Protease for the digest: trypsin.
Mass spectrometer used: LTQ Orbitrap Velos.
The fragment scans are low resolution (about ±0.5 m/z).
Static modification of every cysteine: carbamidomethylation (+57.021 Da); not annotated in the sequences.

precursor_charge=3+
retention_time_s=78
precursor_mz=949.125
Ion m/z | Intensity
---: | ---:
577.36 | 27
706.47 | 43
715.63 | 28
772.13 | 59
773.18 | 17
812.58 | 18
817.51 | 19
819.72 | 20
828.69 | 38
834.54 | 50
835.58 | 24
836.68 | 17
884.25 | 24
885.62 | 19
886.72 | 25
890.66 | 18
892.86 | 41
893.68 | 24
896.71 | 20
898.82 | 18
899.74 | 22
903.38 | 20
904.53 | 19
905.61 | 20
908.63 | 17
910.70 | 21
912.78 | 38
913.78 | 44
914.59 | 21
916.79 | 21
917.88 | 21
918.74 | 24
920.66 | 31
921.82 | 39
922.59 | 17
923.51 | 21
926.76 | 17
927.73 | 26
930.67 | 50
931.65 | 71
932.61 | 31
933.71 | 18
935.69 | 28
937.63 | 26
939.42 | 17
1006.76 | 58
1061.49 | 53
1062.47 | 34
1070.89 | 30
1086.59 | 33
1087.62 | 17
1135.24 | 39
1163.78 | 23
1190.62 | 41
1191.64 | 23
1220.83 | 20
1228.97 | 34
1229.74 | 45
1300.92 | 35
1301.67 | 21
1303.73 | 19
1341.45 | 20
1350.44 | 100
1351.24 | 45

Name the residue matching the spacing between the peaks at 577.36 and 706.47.
Difference 129.11, in line with glutamate (E) (residue mass 129.04).

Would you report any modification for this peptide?
Yes. Modification list: methylation on E23.

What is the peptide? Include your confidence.
AVIESENSAERDQLLENLQEGME(+14.02)VK (prob. 85%)

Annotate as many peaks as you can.
577.36: y5+, 706.47: y6+, 715.63: b13++, 772.13: b14++, 817.51: y7-NH3+, 819.72: b15-H2O++, 828.69: b15++, 834.54: y7+, 835.58: y7+ isotope, 892.86: b16++ or y23+++, 908.63: y15++, 1006.76: b18++, 1061.49: y9+, 1062.47: y9+ isotope, 1070.89: b19++, 1135.24: b20++, 1163.78: b21++, 1190.62: y10+, 1191.64: y10+ isotope, 1228.97: b22++, 1300.92: b23++, 1301.67: b12+, 1303.73: y11+, 1341.45: b24-H2O++, 1350.44: b24++

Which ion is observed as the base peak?
It is b24++ at m/z 1350.44: the first 24 residues (AVIESENSAERDQLLENLQEGMEV), charge 2+.

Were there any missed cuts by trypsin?
Yes: after R11 (1 in all).

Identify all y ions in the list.
y5, y6, y7, y9, y10, y11 and y15.

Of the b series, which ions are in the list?
b12, b13, b14, b15, b18, b19, b20, b21, b22, b23 and b24.